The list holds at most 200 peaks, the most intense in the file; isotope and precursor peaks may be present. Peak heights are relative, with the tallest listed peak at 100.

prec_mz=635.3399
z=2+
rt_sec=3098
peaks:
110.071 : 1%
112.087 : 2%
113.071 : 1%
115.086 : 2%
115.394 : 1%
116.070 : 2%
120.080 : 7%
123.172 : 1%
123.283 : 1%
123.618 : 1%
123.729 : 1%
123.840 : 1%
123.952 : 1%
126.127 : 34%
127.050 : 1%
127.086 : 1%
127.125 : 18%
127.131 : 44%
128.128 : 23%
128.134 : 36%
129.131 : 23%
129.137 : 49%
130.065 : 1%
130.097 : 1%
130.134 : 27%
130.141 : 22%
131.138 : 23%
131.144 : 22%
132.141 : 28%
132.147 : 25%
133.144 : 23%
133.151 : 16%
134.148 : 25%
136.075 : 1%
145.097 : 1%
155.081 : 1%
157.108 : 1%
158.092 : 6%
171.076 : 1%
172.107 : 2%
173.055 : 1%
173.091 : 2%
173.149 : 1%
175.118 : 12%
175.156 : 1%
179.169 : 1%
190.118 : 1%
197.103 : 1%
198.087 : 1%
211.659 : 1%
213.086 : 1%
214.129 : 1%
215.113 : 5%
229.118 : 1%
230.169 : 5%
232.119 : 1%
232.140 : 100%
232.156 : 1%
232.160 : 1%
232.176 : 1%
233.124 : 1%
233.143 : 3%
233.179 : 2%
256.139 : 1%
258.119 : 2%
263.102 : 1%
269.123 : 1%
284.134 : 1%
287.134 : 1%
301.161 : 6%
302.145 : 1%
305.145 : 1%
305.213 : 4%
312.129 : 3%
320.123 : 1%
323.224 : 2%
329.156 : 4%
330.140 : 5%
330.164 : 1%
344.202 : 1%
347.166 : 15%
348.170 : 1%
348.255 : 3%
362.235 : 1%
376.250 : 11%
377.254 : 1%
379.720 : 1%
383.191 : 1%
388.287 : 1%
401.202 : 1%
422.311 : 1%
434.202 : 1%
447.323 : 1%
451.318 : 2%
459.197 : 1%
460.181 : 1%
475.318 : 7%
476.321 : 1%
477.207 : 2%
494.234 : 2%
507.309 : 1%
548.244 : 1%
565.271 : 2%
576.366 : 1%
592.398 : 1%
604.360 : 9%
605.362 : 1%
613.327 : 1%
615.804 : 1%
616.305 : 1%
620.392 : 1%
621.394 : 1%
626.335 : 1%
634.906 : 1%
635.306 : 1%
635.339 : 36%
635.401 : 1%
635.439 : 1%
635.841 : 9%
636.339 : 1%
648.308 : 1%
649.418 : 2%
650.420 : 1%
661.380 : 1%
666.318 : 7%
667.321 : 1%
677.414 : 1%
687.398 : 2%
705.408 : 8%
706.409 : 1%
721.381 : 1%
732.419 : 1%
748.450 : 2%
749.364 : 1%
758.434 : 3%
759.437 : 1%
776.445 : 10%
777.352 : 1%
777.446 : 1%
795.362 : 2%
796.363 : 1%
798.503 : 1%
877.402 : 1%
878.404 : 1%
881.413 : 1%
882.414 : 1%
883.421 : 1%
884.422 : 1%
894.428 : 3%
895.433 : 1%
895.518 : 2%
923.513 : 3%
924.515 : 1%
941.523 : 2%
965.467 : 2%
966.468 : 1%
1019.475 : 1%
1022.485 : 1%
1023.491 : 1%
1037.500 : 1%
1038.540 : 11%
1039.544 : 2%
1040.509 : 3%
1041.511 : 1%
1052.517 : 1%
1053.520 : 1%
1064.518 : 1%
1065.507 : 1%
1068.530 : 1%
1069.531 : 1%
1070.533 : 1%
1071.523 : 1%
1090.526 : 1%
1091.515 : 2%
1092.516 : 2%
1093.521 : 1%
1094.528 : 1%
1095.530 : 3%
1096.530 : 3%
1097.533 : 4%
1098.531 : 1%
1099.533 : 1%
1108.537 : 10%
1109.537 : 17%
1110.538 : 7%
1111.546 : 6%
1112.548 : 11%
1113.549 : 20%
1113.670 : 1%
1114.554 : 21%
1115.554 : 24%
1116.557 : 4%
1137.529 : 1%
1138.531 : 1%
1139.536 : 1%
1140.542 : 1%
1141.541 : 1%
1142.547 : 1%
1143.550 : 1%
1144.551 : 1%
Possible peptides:
  (tmtpro)-AVETAFN(deam)GR 99%
Bond coverage: 8 of 8
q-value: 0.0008
Fragment ions: 232.140 (y2); 129.137 (tag reporter); 127.131 (tag reporter); 635.339 (precursor^2); 128.134 (tag reporter); 126.127 (tag reporter); 132.141 (tag reporter); 130.134 (tag reporter); 132.147 (tag reporter); 134.148 (tag reporter); 133.144 (tag reporter); 129.131 (tag reporter); 128.128 (tag reporter); 131.138 (tag reporter); 130.141 (tag reporter); 131.144 (tag reporter); 127.125 (tag reporter); 133.151 (tag reporter); 347.166 (y3); 175.118 (y1); 1038.540 (b7); 376.250 (b1); 776.445 (b5); 635.841 (precursor^2+i); 604.360 (b3); 705.408 (b4); 120.080 (imm(F)); 666.318 (y6); 475.318 (b2); 158.092 (y1-NH3); 330.140 (y3-NH3); 215.113 (y2-NH3); 329.156 (y3-H2O); 305.213 (tag ion); 894.428 (y8); 923.513 (b6); 758.434 (b5-H2O); 348.255 (a1); 477.207 (y4-NH3); 112.087 (imm(R-NH3)); 687.398 (b4-H2O); 1039.544 (b7+i); 795.362 (y7); 494.234 (y4); 565.271 (y5); 173.091 (internal TA); 748.450 (a5); 895.518 (a6); 777.446 (b5+i); 447.323 (a2); 626.335 (precursor-H2O^2); 576.366 (a3); 677.414 (a4); 157.108 (y1-H2O); 605.362 (b3+i); 667.321 (y6+i); 706.409 (b4+i); 895.433 (y8+i); 348.170 (y3+i); 155.081 (internal TA-H2O); 877.402 (y8-NH3); 377.254 (b1+i); 229.118 (internal VE); 924.515 (b6+i); 214.129 (y2-H2O); 636.339 (precursor^2+2i); 548.244 (y5-NH3); 401.202 (internal VETA); 759.437 (b5-H2O+i); 648.308 (y6-H2O); 173.055 (internal N(deam)G); 263.102 (internal FN(deam)); 796.363 (y7+i); 476.321 (b2+i); 320.123 (internal FN(deam)G); 145.097 (internal TA-CO); 330.164 (internal VET); 777.352 (y7-H2O)

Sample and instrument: Sample organism: Homo sapiens. Proteins were digested with trypsin. MS instrument: Orbitrap Exploris 480 | fragmentation: HCD.